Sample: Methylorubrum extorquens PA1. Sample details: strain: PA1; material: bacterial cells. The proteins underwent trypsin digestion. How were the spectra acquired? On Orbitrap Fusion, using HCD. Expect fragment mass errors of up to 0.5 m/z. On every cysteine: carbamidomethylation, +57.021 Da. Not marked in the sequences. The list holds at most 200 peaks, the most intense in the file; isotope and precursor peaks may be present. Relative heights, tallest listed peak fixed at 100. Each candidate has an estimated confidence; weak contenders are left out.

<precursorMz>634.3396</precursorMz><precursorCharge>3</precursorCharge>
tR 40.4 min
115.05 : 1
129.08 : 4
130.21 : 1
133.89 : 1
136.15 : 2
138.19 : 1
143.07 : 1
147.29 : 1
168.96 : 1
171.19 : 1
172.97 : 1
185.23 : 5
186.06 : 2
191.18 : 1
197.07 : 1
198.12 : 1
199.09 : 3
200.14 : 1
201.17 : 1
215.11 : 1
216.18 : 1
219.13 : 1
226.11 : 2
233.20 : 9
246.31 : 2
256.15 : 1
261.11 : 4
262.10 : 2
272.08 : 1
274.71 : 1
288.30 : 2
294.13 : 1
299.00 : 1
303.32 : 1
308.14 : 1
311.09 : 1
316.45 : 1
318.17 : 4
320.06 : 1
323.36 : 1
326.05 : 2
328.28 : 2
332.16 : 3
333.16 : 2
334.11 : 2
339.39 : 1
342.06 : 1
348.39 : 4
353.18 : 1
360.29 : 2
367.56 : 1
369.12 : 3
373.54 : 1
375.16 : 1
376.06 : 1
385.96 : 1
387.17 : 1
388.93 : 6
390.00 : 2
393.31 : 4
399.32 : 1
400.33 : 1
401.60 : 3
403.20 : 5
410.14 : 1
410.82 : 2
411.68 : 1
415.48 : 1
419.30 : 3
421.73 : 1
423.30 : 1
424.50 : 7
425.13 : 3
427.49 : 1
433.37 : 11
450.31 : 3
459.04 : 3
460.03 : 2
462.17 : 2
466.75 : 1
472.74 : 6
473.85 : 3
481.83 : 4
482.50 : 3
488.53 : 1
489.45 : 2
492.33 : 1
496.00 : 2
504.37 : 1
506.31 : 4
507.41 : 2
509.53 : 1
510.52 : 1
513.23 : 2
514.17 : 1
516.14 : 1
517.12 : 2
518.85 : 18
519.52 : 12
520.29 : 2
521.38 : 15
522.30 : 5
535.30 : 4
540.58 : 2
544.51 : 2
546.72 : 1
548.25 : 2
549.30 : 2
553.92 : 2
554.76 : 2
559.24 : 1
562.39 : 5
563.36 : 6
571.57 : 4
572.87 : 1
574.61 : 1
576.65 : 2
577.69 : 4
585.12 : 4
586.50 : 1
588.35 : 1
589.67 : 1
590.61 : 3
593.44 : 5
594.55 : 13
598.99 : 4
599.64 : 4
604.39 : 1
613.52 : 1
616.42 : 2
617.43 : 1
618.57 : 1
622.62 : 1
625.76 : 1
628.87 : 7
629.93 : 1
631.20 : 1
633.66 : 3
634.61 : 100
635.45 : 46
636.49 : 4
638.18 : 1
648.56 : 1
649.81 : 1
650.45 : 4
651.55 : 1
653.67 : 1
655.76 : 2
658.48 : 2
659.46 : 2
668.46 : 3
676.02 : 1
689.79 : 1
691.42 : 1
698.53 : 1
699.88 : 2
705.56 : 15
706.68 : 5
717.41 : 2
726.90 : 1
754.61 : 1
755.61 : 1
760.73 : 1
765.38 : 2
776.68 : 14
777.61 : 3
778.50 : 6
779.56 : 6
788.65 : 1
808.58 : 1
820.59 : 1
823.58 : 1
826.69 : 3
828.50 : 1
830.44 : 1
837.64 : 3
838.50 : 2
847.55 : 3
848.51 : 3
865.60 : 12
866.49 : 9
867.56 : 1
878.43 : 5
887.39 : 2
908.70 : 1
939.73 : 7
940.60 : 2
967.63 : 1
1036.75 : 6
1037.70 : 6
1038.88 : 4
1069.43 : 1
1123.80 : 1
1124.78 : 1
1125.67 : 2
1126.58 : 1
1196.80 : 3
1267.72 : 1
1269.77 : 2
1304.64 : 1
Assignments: y1 147.29, y3 450.31, y4 521.38, y6 705.56, y7 776.68, y7²⁺ 388.93, y8 939.73, y9 1036.75, y9²⁺ 518.85, y10 1123.80, y10²⁺ 562.39, b5 593.44, b6 650.45, b6²⁺ 326.05, b7 778.50, b8 865.60, b8²⁺ 433.37, b9²⁺ 481.83, b10 1125.67, b10²⁺ 563.36, b11 1196.80, b11²⁺ 598.99, b12 1267.72, b8-H2O 847.55, b8-H2O²⁺ 424.50, imm Y 136.15, y4 13C 522.30, b6 13C 651.55, y6 13C 706.68, y7 13C 777.61, y8 13C 940.60, b10 13C 1126.58
Best match: RYTTAGQSPYAAIAFRK
Estimated probability: 99%
Theoretical neutral mass: 1899.9955 Da
Precursor mass error: +0.8 ppm
Bonds covered: 11 of 16